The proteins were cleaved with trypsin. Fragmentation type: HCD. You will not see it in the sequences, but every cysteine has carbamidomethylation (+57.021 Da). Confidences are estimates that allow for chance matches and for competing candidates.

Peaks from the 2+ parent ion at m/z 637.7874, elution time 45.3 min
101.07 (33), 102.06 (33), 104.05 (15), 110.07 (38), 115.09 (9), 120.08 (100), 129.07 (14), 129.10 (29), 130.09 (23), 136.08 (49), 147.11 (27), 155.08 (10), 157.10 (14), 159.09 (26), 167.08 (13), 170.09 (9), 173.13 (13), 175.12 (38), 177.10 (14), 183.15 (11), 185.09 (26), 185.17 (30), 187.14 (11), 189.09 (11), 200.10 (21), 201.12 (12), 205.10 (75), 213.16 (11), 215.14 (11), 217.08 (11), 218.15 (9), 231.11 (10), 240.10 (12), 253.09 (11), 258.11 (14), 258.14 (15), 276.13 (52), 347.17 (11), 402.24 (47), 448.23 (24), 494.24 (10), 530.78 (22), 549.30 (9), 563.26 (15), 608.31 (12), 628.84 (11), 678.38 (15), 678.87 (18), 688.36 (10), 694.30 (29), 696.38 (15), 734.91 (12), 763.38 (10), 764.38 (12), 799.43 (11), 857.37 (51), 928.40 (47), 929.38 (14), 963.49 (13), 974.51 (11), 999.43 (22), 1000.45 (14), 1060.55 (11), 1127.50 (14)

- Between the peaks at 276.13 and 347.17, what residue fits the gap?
  Here the gap is 71.04, a match for alanine (A) with its residue mass of 71.04.

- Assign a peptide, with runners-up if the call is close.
  #1 FGAAAYMDCIR | 99%

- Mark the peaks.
  y1	175.12
y3	448.23
y4	563.26
y5	694.30
y6	857.37
y7	928.40
y10	1127.50
b2	205.10
b3	276.13
b4	347.17
a2	177.10
int GA-CO	101.07
int GA	129.07
int GAA	200.10
M immonium	104.05
F immonium	120.08
Y immonium	136.08

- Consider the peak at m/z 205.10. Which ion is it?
  The peak at m/z 205.10 is the ion b2, which here means the first 2 residues (FG), charge 1+.